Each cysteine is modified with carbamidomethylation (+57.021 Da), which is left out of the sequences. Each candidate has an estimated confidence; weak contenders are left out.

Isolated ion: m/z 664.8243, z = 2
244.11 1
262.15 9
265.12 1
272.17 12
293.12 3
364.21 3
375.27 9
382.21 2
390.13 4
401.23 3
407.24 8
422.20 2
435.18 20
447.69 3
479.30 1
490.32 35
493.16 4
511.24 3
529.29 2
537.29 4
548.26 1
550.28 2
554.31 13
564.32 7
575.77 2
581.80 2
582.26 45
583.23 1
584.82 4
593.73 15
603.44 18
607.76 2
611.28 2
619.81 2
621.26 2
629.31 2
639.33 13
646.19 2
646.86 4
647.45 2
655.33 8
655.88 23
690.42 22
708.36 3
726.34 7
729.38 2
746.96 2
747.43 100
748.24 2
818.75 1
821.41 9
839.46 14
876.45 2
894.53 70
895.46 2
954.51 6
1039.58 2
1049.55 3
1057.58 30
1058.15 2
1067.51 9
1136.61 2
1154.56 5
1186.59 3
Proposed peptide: AAEYFGSLDLSR
Estimated confidence: 99%
Close rivals: nothing close
Modified residues: none | Chemical formula: C59H89N15O20 | Calculated mass: 1327.6408 Da | Precursor mass error: -5.1 ppm | Intensity explained: 89% | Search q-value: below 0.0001 | Taxon: Prymnesium parvum | Observed mass: 1327.634 Da
Peak annotations:
244.11 1 ?
262.15 9 y2
265.12 1 ?
272.17 12 b3
293.12 3 ?
364.21 3 ?
375.27 9 y3
382.21 2 ?
390.13 4 ?
401.23 3 ?
407.24 8 a4
422.20 2 ?
435.18 20 b4
447.69 3 y8^2
479.30 1 ?
490.32 35 y4
493.16 4 ?
511.24 3 ?
529.29 2 y9^2
537.29 4 ?
548.26 1 ?
550.28 2 ?
554.31 13 a5
564.32 7 b5-18
575.77 2 ?
581.80 2 ?
582.26 45 b5
583.23 1 b5 M+1
584.82 4 y10-18^2
593.73 15 y10^2
603.44 18 y5
607.76 2 ?
611.28 2 ?
619.81 2 ?
621.26 2 b6-18
629.31 2 y11^2
639.33 13 b6
646.19 2 ?
646.86 4 ?
647.45 2 ?
655.33 8 ?
655.88 23 parent-18^2
690.42 22 y6
708.36 3 b7-18
726.34 7 b7
729.38 2 y7-18
746.96 2 ?
747.43 100 y7
748.24 2 y7 M+1
818.75 1 ?
821.41 9 b8-18
839.46 14 b8
876.45 2 y8-18
894.53 70 y8
895.46 2 y8 M+1
954.51 6 b9
1039.58 2 ?
1049.55 3 b10-18
1057.58 30 y9
1058.15 2 ?
1067.51 9 b10
1136.61 2 b11-18
1154.56 5 b11
1186.59 3 y10

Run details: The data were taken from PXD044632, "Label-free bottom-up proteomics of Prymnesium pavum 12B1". Origin (species): Prymnesium parvum. Experimental condition: strain: 12B1; material: lyophilized cell pellet; extract: tryptic peptides (urea/SDS lysate). Proteolytic enzyme: trypsin. Instrument: Orbitrap Fusion, CID. Fragment tolerance: 0.5 m/z.